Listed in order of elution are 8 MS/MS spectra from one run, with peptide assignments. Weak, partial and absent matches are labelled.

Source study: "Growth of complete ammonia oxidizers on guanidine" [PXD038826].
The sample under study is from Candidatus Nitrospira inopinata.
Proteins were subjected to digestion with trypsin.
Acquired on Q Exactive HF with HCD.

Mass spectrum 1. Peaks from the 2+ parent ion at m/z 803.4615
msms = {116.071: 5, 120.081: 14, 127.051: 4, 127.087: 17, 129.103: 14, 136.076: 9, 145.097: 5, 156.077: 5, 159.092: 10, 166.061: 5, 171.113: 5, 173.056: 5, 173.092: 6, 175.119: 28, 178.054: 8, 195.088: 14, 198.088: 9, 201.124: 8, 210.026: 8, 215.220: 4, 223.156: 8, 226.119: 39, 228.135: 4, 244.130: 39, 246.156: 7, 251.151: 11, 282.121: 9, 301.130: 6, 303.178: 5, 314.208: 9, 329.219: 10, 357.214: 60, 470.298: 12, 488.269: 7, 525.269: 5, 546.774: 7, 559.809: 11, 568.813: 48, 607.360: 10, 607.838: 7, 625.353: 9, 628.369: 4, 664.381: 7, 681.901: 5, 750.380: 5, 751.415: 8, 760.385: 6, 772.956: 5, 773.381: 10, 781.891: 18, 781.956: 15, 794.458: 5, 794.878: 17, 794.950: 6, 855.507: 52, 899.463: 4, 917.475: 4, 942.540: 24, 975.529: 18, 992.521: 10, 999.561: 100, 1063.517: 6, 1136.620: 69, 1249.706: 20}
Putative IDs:
- [+43.0058]-SLLLHGSPAATIVQR | 85%
Modifications: carbamylation on the N-terminus; Mass error: +5.4 ppm; Share of listed intensity explained: 69%; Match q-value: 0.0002
Fragment annotation: y1 at 175.12, y2 at 303.18, y8 at 855.51, y9 at 942.54, y10 at 999.56, y11 at 1136.62, y11²⁺ at 568.81, y12 at 1249.71, y12²⁺ at 625.35, y13²⁺ at 681.90, b2 at 244.13, b3 at 357.21, b4 at 470.30, b5 at 607.36, b6 at 664.38, b7 at 751.42, y11-H2O²⁺ at 559.81, b2-H2O at 226.12, a3 at 329.22, precursor-H2O²⁺ at 794.46, precursor-NH3²⁺ at 794.95, internal-AT-CO at 145.10, internal-AT at 173.09, internal-HG at 195.09, internal-LH-CO at 223.16, internal-VQ at 228.14, internal-LH at 251.15, internal-HGS at 282.12, internal-TIV at 314.21

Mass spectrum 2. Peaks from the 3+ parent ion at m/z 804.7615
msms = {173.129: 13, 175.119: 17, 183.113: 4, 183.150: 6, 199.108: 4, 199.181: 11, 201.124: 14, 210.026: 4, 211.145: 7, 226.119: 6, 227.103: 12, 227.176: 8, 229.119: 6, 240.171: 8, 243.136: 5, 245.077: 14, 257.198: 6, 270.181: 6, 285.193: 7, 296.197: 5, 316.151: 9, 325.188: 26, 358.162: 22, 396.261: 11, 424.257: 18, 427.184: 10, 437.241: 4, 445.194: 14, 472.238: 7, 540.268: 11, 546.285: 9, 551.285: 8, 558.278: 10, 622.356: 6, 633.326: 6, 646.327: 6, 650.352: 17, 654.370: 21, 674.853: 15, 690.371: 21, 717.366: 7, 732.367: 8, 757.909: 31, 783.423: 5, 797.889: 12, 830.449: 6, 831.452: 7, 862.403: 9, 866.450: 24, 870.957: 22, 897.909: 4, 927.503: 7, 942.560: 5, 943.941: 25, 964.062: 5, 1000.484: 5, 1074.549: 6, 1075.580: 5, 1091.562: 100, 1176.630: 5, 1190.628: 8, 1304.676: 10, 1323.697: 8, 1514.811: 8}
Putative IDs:
- ISLDELPEPLNVPQPDHQTLR isolated at M+1 | 99%
Modifications: none; Share of listed intensity explained: 66%; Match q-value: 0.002
Fragment annotation: y1 at 175.12, y5 at 654.37, y7 at 866.45, y9 at 1091.56, y9²⁺ at 546.29, y10 at 1190.63, y11 at 1304.68, y13 at 1514.81, y13²⁺ at 757.91, y15²⁺ at 870.96, y16²⁺ at 927.50, b2 at 201.12, b5 at 558.28, b2-H2O at 183.11, b3-H2O at 296.20, b5-H2O at 540.27, a2 at 173.13, internal-LP-CO at 183.15, internal-PE-CO at 199.11, internal-LP at 211.15, internal-PQ at 226.12, internal-PE at 227.10, internal-LD at 229.12, internal-EL at 243.14, internal-DE at 245.08, internal-SLD at 316.15, internal-PLN at 325.19, internal-LDE at 358.16, internal-PLNV at 424.26, internal-LPEP at 437.24, internal-SLDE at 445.19, internal-PEPLN at 551.29, internal-PEPLNV at 650.35

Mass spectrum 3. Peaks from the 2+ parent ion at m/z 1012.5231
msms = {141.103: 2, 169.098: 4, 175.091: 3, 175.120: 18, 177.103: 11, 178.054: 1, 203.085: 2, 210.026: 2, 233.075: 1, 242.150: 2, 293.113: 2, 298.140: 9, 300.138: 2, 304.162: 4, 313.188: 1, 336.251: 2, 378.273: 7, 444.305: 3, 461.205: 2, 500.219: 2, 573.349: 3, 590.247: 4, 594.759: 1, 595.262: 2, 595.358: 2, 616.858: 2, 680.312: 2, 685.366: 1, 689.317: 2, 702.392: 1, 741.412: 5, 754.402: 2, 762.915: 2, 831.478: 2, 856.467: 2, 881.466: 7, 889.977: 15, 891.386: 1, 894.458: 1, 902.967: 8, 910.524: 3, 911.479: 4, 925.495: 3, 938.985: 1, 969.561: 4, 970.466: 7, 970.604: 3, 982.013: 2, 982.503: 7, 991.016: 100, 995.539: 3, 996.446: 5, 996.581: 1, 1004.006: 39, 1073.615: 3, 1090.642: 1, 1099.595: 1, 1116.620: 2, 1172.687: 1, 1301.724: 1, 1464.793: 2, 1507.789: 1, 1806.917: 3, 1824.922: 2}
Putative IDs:
- MAPAEYEVFLK[+43.0058]EEIRR | 80%
- [+43.0058]-MAPAEYEVFLKEEIRR | 10%
Fragment annotation for the first candidate: y1 at 175.12, y3 at 444.31, y4 at 573.35, y5 at 702.39, y9²⁺ at 616.86, y11²⁺ at 762.92, y14²⁺ at 911.48, b2 at 203.09, b3 at 300.14, b5 at 500.22, b8 at 891.39, y5-NH3 at 685.37, y6-NH3 at 856.47, y8-NH3 at 1116.62, y11-NH3 at 1507.79, y11-NH3²⁺ at 754.40, y14-NH3²⁺ at 902.97, a2 at 175.09, precursor-NH3²⁺ at 1004.01, internal-PAE at 298.14, internal-PAEY at 461.21, internal-PAEYE at 590.25, internal-PAEYEV at 689.32

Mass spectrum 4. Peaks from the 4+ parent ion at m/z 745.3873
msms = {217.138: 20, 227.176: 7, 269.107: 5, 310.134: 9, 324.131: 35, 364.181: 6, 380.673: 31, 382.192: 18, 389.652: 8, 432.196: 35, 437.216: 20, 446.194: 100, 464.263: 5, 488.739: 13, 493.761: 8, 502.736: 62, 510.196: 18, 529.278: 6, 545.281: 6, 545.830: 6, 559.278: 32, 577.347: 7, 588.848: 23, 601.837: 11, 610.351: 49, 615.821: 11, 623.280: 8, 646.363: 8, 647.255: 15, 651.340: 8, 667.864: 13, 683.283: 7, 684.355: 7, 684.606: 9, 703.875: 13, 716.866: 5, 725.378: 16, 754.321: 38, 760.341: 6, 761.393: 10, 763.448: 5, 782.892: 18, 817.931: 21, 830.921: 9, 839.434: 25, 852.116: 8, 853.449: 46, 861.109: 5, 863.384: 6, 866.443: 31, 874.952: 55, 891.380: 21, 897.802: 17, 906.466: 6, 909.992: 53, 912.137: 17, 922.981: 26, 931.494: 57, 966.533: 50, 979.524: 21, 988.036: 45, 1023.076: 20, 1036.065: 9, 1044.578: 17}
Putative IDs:
- LMHGDEAHLLLALDDDERK[+43.0058]SVLAFAR | 90%
Modifications: carbamylation on K19; Mass error: +4.1 ppm; Share of listed intensity explained: 62%; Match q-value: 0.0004
Fragment annotation: y4 at 464.26, y5 at 577.35, y7 at 763.45, y9²⁺ at 545.83, y10²⁺ at 610.35, y11²⁺ at 667.86, y12²⁺ at 725.38, y13²⁺ at 782.89, y14²⁺ at 839.43, y15²⁺ at 874.95, y16²⁺ at 931.49, y17²⁺ at 988.04, y18²⁺ at 1044.58, y23³⁺ at 866.44, y24³⁺ at 912.14, y24⁴⁺ at 684.36, b3 at 382.19, b6 at 683.28, b7 at 754.32, b8 at 891.38, b8²⁺ at 446.19, b9²⁺ at 502.74, b10²⁺ at 559.28, b11²⁺ at 615.82, b12²⁺ at 651.34, y10-NH3²⁺ at 601.84, y12-NH3²⁺ at 716.87, y14-NH3²⁺ at 830.92, y16-NH3²⁺ at 922.98, y17-NH3²⁺ at 979.52, y18-NH3²⁺ at 1036.07, b3-H2O at 364.18, a2 at 217.14, a8 at 863.38, internal-LL at 227.18, internal-MH at 269.11, y24⁴⁺ isotope at 684.61

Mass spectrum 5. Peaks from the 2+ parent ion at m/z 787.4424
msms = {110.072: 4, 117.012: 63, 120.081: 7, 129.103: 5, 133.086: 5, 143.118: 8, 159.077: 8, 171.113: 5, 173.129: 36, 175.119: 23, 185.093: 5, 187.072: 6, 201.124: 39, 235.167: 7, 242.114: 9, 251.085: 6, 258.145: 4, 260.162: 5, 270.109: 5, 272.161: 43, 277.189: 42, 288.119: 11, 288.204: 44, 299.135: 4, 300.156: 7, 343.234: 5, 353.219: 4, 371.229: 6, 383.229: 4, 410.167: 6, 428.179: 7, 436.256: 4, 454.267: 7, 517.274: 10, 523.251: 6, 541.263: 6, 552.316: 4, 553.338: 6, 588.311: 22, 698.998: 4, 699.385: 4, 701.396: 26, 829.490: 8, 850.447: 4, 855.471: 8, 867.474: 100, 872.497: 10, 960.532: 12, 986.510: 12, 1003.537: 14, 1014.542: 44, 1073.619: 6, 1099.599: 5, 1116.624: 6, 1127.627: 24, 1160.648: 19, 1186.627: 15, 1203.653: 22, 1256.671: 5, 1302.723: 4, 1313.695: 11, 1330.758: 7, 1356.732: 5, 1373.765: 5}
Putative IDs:
- TVAVSLMK[+43.0058]IANDIR | 90%
Modifications: carbamylation on K8; Mass error: +2.8 ppm; Share of listed intensity explained: 44%; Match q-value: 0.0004
Fragment annotation: y1 at 175.12, y2 at 288.20, y4 at 517.27, y5 at 588.31, y6 at 701.40, y7 at 872.50, y8 at 1003.54, y9 at 1116.62, y10 at 1203.65, y11 at 1302.72, y12 at 1373.77, b2 at 201.12, b3 at 272.16, b4 at 371.23, y8-NH3 at 986.51, y9-NH3 at 1099.60, y10-NH3 at 1186.63, y12-NH3 at 1356.73, b4-H2O at 353.22, b6-H2O at 553.34, b8-H2O at 855.47, a2 at 173.13, a4 at 343.23, internal-VA-CO at 143.12, internal-VA at 171.11, internal-AVS at 258.15

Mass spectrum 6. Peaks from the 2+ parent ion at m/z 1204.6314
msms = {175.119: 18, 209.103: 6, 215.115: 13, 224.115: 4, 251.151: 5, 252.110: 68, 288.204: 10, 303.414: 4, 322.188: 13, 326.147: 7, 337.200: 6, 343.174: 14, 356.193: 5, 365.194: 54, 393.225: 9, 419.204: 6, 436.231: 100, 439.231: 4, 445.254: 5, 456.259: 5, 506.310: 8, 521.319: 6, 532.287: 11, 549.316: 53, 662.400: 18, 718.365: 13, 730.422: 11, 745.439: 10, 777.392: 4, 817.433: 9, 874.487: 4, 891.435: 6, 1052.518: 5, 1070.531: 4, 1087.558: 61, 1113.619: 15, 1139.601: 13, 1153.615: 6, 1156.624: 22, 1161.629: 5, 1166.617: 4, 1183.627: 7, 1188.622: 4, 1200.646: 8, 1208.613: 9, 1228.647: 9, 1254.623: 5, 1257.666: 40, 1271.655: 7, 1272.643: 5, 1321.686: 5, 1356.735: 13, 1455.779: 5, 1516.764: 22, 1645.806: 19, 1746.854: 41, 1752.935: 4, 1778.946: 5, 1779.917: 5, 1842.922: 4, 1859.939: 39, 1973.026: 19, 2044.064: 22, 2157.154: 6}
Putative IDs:
- [+43.0058]-AHLAILTEC[+57.0215]VGLPVNQMTELR | 90%
Modifications: carbamylation on the N-terminus and carbamidomethylation on C9; Mass error: +5.4 ppm; Share of listed intensity explained: 75%; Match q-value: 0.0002
Fragment annotation: y1 at 175.12, y2 at 288.20, y6 at 777.39, y7 at 891.44, y9 at 1087.56, y10 at 1200.65, y11 at 1257.67, y12 at 1356.74, y13 at 1516.76, y14 at 1645.81, y15 at 1746.85, y16 at 1859.94, y17 at 1973.03, y18 at 2044.06, y19 at 2157.15, b2 at 252.11, b3 at 365.19, b4 at 436.23, b5 at 549.32, b6 at 662.40, b9 at 1052.52, b11 at 1208.61, b12 at 1321.69, y9-NH3 at 1070.53, y10-NH3 at 1183.63, y16-NH3 at 1842.92, b7-H2O at 745.44, b8-H2O at 874.49, a2 at 224.12, a3 at 337.20, a5 at 521.32, internal-HL at 251.15, internal-HLA at 322.19, internal-PVNQ at 439.23

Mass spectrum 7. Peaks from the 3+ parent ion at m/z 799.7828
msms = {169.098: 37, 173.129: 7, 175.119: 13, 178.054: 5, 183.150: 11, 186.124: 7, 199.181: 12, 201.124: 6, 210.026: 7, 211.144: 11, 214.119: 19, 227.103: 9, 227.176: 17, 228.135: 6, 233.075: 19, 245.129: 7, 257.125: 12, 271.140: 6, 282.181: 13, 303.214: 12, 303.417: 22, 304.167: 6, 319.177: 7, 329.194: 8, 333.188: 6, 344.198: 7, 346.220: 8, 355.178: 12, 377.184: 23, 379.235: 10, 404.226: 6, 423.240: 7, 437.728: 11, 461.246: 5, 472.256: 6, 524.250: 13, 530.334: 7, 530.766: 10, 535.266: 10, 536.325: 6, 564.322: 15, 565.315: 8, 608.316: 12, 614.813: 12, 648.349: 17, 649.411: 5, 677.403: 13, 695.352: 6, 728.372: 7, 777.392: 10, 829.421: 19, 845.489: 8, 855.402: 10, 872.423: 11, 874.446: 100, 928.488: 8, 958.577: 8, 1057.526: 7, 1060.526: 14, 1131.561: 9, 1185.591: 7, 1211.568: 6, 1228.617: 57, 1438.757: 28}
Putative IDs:
- ILFFGVPAIPLPAWPELMAGTR isolated at M+1 | 99%
Modifications: none; Share of listed intensity explained: 59%; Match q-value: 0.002
Fragment annotation: y1 at 175.12, y3 at 333.19, y4 at 404.23, y5 at 535.27, y6 at 648.35, y7 at 777.39, y8 at 874.45, y8²⁺ at 437.73, y9 at 1060.53, y9²⁺ at 530.77, y10 at 1131.56, y11 at 1228.62, y11²⁺ at 614.81, y13 at 1438.76, b2 at 227.18, b6 at 677.40, b8 at 845.49, b9 at 958.58, a2 at 199.18, a6 at 649.41, internal-PA at 169.10, internal-IP-CO at 183.15, internal-IP at 211.14, internal-PE at 227.10, internal-PAI at 282.18, internal-FGV at 304.17, internal-PAW at 355.18, internal-PAIP at 379.24, internal-PLPAW at 565.32

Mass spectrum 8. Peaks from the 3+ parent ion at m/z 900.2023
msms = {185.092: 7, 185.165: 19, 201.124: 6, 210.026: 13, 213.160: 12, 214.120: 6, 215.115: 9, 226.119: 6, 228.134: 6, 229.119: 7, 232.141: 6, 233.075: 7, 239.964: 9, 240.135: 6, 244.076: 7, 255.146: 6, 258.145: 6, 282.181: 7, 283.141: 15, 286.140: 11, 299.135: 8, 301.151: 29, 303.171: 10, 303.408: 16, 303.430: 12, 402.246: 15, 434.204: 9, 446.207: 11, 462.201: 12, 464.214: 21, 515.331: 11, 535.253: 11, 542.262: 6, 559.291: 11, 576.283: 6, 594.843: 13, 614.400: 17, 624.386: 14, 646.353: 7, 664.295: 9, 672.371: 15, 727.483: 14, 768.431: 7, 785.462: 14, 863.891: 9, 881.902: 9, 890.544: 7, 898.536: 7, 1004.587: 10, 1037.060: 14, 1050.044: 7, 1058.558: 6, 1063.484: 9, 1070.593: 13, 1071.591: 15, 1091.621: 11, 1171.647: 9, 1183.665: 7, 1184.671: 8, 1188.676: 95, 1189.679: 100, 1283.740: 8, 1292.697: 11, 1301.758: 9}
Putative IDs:
- LVPALYNLLLDGLLPSNYIVLGLGR isolated at M+2 | 90%
Modifications: none; Share of listed intensity explained: 52%; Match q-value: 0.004
Fragment annotation: y2 at 232.14, y4 at 402.25, y5 at 515.33, y6 at 614.40, y7 at 727.48, y8 at 890.54, y9 at 1004.59, y10 at 1091.62, y11 at 1188.68, y11²⁺ at 594.84, y12 at 1301.76, b2 at 213.16, y2-NH3 at 215.12, y11-NH3 at 1171.65, y12-H2O at 1283.74, a2 at 185.17, internal-GLG at 228.13, internal-PAL at 282.18, internal-LDG at 286.14, internal-PSN at 299.14, internal-PSNY at 462.20, internal-PALYN at 559.29, internal-PALYNL at 672.37, y11 isotope at 1189.68